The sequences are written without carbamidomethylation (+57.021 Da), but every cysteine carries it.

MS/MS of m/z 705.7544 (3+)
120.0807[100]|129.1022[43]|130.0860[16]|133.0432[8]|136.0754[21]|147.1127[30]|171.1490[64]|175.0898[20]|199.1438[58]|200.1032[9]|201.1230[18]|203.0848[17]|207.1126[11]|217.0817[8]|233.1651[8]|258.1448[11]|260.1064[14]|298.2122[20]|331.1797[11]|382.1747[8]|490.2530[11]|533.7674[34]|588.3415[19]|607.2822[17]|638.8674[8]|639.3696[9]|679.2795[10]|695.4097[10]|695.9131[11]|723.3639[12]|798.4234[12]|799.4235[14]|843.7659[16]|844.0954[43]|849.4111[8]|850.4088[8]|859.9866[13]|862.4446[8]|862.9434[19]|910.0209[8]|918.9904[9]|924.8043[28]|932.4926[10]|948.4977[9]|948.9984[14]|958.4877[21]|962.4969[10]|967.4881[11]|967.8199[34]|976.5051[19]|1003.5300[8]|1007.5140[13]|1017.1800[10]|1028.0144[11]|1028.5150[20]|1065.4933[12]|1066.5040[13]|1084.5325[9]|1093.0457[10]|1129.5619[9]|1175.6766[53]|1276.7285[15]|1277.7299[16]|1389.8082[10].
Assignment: VVVVESLLTPTLFRETLAK [90%]
Modified residues: none | Calculated mass: 2114.2351 Da | Precursor mass error: +3.0 ppm | Intensity explained: 44% | Cleavages seen: 7 of 18 | Protein match: Actin-related protein 10 (LOC113499376, A0A7E5W4U8) | Species: Trichoplusia ni | Precursor neutral mass: 2114.241 Da | Order taken from the database: E5-L7, P10-A18
Labelled peaks:
120.0807[100] <imm(F)>|129.1022[43] <y1-H2O>|130.0860[16] <y1-NH3>|133.0432[8] <?>|136.0754[21] <?>|147.1127[30] <y1>|171.1490[64] <a2>|175.0898[20] <?>|199.1438[58] <b2>|200.1032[9] <?>|201.1230[18] <y2-NH3>|203.0848[17] <?>|207.1126[11] <?>|217.0817[8] <?>|233.1651[8] <?>|258.1448[11] <?>|260.1064[14] <?>|298.2122[20] <b3>|331.1797[11] <?>|382.1747[8] <?>|490.2530[11] <?>|533.7674[34] <?>|588.3415[19] <y10^2>|607.2822[17] <?>|638.8674[8] <y11^2>|639.3696[9] <y11^2 iso1>|679.2795[10] <?>|695.4097[10] <y12^2>|695.9131[11] <y12^2 iso1>|723.3639[12] <?>|798.4234[12] <?>|799.4235[14] <?>|843.7659[16] <?>|844.0954[43] <?>|849.4111[8] <?>|850.4088[8] <?>|859.9866[13] <y15^2>|862.4446[8] <?>|862.9434[19] <?>|910.0209[8] <?>|918.9904[9] <?>|924.8043[28] <?>|932.4926[10] <?>|948.4977[9] <?>|948.9984[14] <?>|958.4877[21] <?>|962.4969[10] <?>|967.4881[11] <?>|967.8199[34] <?>|976.5051[19] <?>|1003.5300[8] <?>|1007.5140[13] <?>|1017.1800[10] <?>|1028.0144[11] <?>|1028.5150[20] <?>|1065.4933[12] <?>|1066.5040[13] <?>|1084.5325[9] <?>|1093.0457[10] <?>|1129.5619[9] <?>|1175.6766[53] <y10>|1276.7285[15] <y11>|1277.7299[16] <y11 iso1>|1389.8082[10] <y12>.

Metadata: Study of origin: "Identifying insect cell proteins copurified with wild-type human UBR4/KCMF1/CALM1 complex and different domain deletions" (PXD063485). In terms of species, the sample is from Trichoplusia ni. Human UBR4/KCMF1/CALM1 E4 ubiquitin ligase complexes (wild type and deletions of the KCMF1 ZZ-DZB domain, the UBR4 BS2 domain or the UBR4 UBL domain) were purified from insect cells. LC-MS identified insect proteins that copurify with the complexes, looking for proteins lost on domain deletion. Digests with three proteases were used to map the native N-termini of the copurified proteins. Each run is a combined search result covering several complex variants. The sample: strain: High Five cells; material: purified recombinant human UBR4/KCMF1/CALM1 complex with copurified insect proteins; extract: HisTrap affinity and size-exclusion purification. The protein sample was treated with trypsin for digestion. Mass spectrometer: Orbitrap Exploris 480. Fragmentation method: HCD.